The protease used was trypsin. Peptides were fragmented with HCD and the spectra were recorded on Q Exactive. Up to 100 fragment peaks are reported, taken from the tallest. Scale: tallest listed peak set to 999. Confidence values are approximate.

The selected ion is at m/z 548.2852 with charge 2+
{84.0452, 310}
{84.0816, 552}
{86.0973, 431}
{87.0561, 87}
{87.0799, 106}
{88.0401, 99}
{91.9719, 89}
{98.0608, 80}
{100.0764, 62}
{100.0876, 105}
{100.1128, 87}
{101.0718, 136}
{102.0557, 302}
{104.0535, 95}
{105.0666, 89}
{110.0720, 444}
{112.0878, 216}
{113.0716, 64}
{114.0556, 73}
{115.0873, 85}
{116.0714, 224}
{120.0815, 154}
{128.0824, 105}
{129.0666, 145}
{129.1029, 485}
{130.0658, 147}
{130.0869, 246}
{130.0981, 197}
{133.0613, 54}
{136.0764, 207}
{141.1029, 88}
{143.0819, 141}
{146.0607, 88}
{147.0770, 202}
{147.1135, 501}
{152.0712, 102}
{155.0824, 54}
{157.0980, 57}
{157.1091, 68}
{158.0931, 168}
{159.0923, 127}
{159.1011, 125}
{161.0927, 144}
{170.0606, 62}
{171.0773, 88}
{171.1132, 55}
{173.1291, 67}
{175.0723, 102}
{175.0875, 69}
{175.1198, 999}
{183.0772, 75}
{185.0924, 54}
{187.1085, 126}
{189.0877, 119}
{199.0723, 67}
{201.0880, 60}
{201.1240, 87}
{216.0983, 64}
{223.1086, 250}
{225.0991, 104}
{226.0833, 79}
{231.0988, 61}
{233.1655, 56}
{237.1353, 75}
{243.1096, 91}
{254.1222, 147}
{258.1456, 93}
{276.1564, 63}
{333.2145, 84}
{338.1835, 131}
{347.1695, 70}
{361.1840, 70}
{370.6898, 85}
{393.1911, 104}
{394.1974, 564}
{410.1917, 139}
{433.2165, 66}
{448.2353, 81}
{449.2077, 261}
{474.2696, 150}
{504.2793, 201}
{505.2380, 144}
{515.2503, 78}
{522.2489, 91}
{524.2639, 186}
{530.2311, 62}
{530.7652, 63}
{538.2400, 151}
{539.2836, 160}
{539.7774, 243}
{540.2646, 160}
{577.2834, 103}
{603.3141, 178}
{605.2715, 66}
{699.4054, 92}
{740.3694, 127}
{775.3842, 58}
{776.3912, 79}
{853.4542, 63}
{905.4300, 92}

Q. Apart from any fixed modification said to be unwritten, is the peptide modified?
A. No reportable modification.

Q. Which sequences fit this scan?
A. QNLHEIGER
Posterior probability: 0.99
Could also be: -

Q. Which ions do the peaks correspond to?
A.
* 175.1198 = y1
* 110.0720 = imm H
* 86.0973 = imm L/I
* 84.0452 = imm E-H2O
* 102.0557 = imm E
* 112.0878 = imm R-NH3
* 603.3141 = y5
* 158.0931 = y1-NH3
* 474.2696 = y4
* 101.0718 = a1
* 338.1835 = b3-H2O
* 740.3694 = y6
* 225.0991 = b2-H2O
* 243.1096 = b2
* 87.0561 = imm N
* 370.6898 = y6++
* 226.0833 = b2-NH3
* 361.1840 = y3
* 157.1091 = y1-H2O
* 605.2715 = b5-NH3
* 853.4542 = y7